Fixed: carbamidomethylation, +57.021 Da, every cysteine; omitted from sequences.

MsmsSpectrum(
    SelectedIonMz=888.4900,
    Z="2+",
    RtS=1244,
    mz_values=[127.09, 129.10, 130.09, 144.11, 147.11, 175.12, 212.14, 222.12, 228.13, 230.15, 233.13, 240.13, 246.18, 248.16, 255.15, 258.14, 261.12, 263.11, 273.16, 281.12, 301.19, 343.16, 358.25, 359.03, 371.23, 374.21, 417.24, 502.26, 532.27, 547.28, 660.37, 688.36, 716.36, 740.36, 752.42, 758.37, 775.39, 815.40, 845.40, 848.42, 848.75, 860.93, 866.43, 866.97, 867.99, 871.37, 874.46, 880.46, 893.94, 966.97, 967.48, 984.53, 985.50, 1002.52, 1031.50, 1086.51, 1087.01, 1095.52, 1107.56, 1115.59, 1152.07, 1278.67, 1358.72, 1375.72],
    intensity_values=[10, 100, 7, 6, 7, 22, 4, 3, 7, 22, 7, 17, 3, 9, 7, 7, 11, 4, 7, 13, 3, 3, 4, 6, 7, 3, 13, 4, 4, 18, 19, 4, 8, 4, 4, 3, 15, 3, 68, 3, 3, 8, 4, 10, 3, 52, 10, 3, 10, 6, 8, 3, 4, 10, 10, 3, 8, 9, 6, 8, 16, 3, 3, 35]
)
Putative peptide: [Carbamyl]-KTKPYIQVDIGGGQTK - strong
Modified residues: carbamylation on the N-terminus | Calculated monoisotopic mass: 1774.9577 Da | Precursor error: +4.3 ppm | Matched intensity: 46% | Bond coverage: 11 of 15 | Protein match: Endoplasmic reticulum chaperone BiP (HSPA5, P11021) | Location: 123-138 | Protein's organism: Homo sapiens | Neutral mass: 1774.965 Da | Order not shown by the fragments: K1-T2, G11-Q14
Ion assignments: 129.10 y1-H2O | 130.09 y1-NH3 | 144.11 a1 | 147.11 y1 | 228.13 internal IGG | 230.15 y2-H2O | 248.16 y2 | 255.15 b2-H2O | 273.16 b2 | 343.16 internal QVD | 374.21 internal PYI | 502.26 internal PYIQ | 547.28 y6 | 660.37 y7 | 688.36 y13++ | 716.36 internal PYIQVD | 752.42 y14++ | 758.37 y8-NH3 | 775.39 y8 | 874.46 y9 | 985.50 y10-NH3 | 1002.52 y10 | 1115.59 y11 | 1278.67 y12 | 1375.72 y13

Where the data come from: Sample origin: Homo sapiens. Protein cleavage by trypsin. Fragmentation technique: HCD.